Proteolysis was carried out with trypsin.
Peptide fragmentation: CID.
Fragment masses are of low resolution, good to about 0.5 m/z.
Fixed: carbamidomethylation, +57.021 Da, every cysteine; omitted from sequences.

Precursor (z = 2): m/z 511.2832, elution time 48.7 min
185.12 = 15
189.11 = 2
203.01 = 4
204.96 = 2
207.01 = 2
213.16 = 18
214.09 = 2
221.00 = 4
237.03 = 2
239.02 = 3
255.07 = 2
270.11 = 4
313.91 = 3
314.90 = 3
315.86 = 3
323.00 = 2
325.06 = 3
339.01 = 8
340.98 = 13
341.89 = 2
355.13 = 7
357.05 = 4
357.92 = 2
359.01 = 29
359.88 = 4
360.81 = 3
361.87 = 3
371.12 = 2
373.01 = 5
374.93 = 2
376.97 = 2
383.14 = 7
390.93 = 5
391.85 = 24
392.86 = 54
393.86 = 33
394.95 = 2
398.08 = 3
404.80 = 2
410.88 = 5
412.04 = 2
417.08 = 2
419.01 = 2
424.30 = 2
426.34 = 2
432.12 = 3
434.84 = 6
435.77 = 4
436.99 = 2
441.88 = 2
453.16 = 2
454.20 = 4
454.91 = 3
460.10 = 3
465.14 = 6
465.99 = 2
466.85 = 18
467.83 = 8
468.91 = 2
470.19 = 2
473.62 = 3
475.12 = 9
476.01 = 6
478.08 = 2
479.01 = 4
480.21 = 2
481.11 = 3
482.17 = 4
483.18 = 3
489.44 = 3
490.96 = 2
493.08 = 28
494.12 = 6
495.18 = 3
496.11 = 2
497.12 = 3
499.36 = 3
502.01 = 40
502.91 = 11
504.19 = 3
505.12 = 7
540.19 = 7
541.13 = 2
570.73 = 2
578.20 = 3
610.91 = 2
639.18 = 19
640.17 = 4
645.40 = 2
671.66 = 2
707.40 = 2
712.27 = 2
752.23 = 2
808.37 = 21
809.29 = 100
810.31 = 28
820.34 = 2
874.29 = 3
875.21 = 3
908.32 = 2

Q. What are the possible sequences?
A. {"LVGLVM[Dioxidation]TEK": "90%"}

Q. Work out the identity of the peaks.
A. 185.12 a2, 213.16 b2, 270.11 b3, 359.01 y3-H2O, 359.88 y3-H2O iso1, 383.14 b4, 482.17 b5, 502.01 precursor-H2O(2+), 540.19 y4, 541.13 y4 iso1, 639.18 y5, 640.17 y5 iso1, 752.23 y6, 809.29 y7, 810.31 y7 iso1

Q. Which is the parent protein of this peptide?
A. Aminomethyltransferase (gcvT, Q8XD32), residues 281 to 289.

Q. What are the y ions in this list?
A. y4, y5, y6 and y7.

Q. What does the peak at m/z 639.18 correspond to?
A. For m/z 639.18, the assignment is y5: the last 5 residues (VMTEK), charge 1+.

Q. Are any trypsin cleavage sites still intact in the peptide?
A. None were missed.